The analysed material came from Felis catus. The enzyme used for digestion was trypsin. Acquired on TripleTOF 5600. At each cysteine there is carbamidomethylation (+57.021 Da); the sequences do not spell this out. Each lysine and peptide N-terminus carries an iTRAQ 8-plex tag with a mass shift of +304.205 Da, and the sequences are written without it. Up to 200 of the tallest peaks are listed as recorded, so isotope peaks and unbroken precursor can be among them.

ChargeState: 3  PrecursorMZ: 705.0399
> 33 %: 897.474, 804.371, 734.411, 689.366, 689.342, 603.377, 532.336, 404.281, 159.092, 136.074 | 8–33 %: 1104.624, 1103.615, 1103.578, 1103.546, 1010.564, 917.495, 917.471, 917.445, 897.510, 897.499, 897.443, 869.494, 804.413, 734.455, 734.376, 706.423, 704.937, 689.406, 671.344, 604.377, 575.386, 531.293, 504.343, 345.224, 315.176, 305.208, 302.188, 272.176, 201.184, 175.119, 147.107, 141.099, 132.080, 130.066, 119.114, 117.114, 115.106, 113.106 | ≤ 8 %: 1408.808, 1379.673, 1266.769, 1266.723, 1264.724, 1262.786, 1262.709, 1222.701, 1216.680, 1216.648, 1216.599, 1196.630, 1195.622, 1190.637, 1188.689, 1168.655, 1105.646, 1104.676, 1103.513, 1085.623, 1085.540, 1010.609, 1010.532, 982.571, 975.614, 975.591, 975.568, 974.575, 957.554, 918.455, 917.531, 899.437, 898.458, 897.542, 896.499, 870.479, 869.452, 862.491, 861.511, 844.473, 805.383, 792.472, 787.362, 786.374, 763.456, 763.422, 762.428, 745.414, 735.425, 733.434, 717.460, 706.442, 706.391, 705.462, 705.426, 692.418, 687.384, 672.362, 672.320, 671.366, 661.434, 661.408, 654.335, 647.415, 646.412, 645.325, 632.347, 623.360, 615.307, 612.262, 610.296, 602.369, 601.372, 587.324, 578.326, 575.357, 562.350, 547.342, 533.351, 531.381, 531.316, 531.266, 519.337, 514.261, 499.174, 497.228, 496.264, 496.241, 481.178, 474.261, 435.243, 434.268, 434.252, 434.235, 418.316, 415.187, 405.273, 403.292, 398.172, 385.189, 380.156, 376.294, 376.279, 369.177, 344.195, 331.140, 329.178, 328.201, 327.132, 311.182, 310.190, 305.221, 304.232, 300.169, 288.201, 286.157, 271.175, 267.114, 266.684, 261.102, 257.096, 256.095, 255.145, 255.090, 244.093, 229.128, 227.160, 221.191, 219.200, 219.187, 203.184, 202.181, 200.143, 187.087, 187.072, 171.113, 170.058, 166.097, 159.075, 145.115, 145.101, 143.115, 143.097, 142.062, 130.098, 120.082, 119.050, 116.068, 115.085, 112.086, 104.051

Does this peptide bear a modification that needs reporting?
None.

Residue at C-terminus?
That is arginine (R).

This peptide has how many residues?
A total of 16 residues.

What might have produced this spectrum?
{"VQAMYIWIDGTGEGLR": "99%"}

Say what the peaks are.
175.119  y1
288.201  y2
345.224  y3
474.261  y4
531.293  y5
632.347  y6
689.366  y7
804.371  y8
917.471  y9
1103.546  y10
1216.648  y11
1379.673  y12
404.281  b1
532.336  b2
603.377  b3
734.411  b4
897.474  b5
1010.564  b6
271.175  y2-NH3
328.201  y3-NH3
229.128  y4-NH3++
514.261  y5-NH3
615.307  y6-NH3
671.344  y7-H2O
672.320  y7-NH3
786.374  y8-H2O
787.362  y8-NH3
1085.540  y10-H2O
376.279  a1
504.343  a2
575.386  a3
706.423  a4
982.571  a6
159.075  int GT
171.113  int GL
187.072  int GE
244.093  int GEG
272.176  int IW-CO
300.169  int IW
104.051  immonium M
112.086  immonium R-NH3
136.074  immonium Y
159.092  immonium W
113.106  reporter
115.106  reporter
117.114  reporter
119.114  reporter
604.377  b3 M+1

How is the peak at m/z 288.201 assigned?
The ion y2 gives the peak at m/z 288.201; it corresponds to the last 2 residues (LR), charge 1+.

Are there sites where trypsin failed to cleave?
Missed cleavages: none.

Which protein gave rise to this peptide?
Glutamine synthetase (GLUL, A0ABI7WDJ3), residues 159 to 174.